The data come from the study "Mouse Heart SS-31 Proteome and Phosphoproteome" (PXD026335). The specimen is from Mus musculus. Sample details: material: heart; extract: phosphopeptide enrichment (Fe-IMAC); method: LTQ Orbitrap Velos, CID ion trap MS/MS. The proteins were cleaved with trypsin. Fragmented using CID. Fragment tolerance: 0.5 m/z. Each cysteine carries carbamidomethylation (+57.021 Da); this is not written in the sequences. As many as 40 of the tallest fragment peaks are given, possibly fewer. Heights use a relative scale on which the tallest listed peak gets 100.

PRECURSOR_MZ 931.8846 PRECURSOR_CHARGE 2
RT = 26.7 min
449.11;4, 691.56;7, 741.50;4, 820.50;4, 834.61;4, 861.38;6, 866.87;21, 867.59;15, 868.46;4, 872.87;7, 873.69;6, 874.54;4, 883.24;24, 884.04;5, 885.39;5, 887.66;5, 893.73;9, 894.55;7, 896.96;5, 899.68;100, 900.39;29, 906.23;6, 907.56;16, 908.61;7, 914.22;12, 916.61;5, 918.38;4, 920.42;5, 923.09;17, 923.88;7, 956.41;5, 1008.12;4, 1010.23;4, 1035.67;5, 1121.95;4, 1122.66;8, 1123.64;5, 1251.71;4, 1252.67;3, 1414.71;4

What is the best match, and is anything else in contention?
(pyro)-QKY(ph)EESQSELESSQK - probable

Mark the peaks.
y6 (691.56); b5 (741.50); y7 (820.50); y14-H2O^2+ (867.59); y8 (907.56); y8 isotope (908.61); parent-H2O^2+ (923.09); b7 (956.41); y9 (1035.67); y10 (1122.66); y10 isotope (1123.64); y11 (1251.71); y11 isotope (1252.67); b11 (1414.71)